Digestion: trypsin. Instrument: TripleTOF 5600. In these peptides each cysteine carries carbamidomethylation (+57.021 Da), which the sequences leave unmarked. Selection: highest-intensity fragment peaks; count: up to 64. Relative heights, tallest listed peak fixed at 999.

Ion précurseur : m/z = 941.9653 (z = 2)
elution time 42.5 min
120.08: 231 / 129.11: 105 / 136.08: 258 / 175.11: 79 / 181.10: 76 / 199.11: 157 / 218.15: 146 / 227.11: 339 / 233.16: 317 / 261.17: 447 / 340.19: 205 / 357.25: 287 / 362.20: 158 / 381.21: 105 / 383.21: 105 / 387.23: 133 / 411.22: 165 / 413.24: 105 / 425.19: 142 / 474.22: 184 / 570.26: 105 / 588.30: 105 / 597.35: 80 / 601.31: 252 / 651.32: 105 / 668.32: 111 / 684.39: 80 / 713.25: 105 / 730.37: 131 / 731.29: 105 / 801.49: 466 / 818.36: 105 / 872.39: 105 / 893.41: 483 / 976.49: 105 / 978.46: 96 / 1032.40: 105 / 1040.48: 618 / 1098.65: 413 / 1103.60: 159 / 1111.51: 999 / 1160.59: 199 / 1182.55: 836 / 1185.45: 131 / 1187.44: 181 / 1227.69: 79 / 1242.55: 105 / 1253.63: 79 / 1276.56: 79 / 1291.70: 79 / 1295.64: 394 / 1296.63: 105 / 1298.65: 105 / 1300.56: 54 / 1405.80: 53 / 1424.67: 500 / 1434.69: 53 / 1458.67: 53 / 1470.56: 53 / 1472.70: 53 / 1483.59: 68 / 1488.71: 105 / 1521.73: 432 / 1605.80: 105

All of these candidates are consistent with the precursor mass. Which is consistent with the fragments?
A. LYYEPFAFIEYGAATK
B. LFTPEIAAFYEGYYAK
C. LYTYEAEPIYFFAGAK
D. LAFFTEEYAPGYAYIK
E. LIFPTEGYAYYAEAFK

B. The number of matched b and y ions is 0 for A, 12 for B, 1 for C, 0 for D and 1 for E.

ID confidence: 0.99
Assignments:
* 218.15 = y2 +AK
* 381.21 = y3 +Y
* 601.31 = y5 +GY
* 893.41 = y7 +YE
* 1040.48 = y8 +F
* 1111.51 = y9 +A
* 1182.55 = y10 +A
* 1295.64 = y11 +I
* 1424.67 = y12 +E
* 1521.73 = y13 +P
* 362.20 = b3 +LFT
* 588.30 = b5 +PE
* 233.16 = a2
* 181.10 = int TP-H2O
* 199.11 = int TP
* 340.19 = int PEI
* 411.22 = int PEIA
* 120.08 = imm. F
* 136.08 = imm. Y